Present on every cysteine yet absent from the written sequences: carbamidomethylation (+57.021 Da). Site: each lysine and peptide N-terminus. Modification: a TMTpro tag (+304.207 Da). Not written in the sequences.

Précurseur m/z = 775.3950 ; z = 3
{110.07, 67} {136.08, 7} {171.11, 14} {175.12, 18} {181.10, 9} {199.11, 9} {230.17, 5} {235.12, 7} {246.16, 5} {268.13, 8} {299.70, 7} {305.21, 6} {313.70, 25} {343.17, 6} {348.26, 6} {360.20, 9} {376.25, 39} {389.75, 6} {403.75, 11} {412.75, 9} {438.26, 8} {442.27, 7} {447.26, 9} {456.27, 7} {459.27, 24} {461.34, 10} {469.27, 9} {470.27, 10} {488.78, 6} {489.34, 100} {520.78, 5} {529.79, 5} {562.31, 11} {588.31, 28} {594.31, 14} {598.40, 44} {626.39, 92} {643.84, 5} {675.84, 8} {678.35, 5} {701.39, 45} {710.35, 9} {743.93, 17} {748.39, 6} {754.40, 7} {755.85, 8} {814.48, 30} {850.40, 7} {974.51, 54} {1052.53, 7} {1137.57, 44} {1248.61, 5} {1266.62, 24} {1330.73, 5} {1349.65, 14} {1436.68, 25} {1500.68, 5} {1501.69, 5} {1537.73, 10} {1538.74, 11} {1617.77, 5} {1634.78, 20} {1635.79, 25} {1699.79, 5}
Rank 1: ALHPTSM(+15.99)EYCIIEVNAR
Confidence: 0.99
Modifications: oxidation on M7 | Calculated mass: 2323.1625 Da | Mass error: +0.3 ppm | From protein: Carbamoyl-phosphate synthase [ammonia], mitochondrial (Cps1, Q8C196) | Termini: one end was not made by the enzyme | Order taken from the database: P4-T5
Fragment annotation:
{110.07, 67}(imm. H) {136.08, 7}(imm. Y) {171.11, 14}(int PT-28) {175.12, 18}(y1) {181.10, 9}(int PT-18) {199.11, 9}(int PT) {230.17, 5}(?) {235.12, 7}(int HP) {246.16, 5}(y2) {268.13, 8}(?) {299.70, 7}(?) {305.21, 6}(cleaved tag) {313.70, 25}(b3^2) {343.17, 6}(y3-17) {348.26, 6}(a1) {360.20, 9}(y3) {376.25, 39}(b1) {389.75, 6}(?) {403.75, 11}(b5-18^2) {412.75, 9}(b5^2) {438.26, 8}(?) {442.27, 7}(?) {447.26, 9}(b6-18^2) {456.27, 7}(b6^2) {459.27, 24}(y4) {461.34, 10}(a2) {469.27, 9}(?) {470.27, 10}(?) {488.78, 6}(?) {489.34, 100}(b2) {520.78, 5}(b7-18^2) {529.79, 5}(b7^2) {562.31, 11}(?) {588.31, 28}(y5) {594.31, 14}(b8^2) {598.40, 44}(a3) {626.39, 92}(b3) {643.84, 5}(?) {675.84, 8}(b9^2) {678.35, 5}(?) {701.39, 45}(y6) {710.35, 9}(?) {743.93, 17}(?) {748.39, 6}(?) {754.40, 7}(?) {755.85, 8}(b10^2) {814.48, 30}(y7) {850.40, 7}(?) {974.51, 54}(y8) {1052.53, 7}(?) {1137.57, 44}(y9) {1248.61, 5}(y10-18) {1266.62, 24}(y10) {1330.73, 5}(?) {1349.65, 14}(y11-64) {1436.68, 25}(y12-64) {1500.68, 5}(y12) {1501.69, 5}(y12 iso1) {1537.73, 10}(y13-64) {1538.74, 11}(y13-64 iso1) {1617.77, 5}(?) {1634.78, 20}(y14-64) {1635.79, 25}(y14-64 iso1) {1699.79, 5}(?)

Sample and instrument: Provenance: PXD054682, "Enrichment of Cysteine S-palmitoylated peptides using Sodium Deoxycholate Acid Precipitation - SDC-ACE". Organisms in this study: Acyrthosiphon pisum and Mus musculus. Conditions of this sample: material: tissue membrane protein fraction (pooled TMT mix of six tissues); tmt channels: kidney, heart, brain, liver, brown adipose tissue, white adipose tissue (2 replicates each), tissue mixture; extract: SDC-ACE enriched de-palmitoylated peptides; method: TMTpro labelling, high pH RP fractionation, Orbitrap Exploris 480, HCD; fraction: high pH fraction 05. Proteins were digested with trypsin. MS2 fragmentation method: HCD.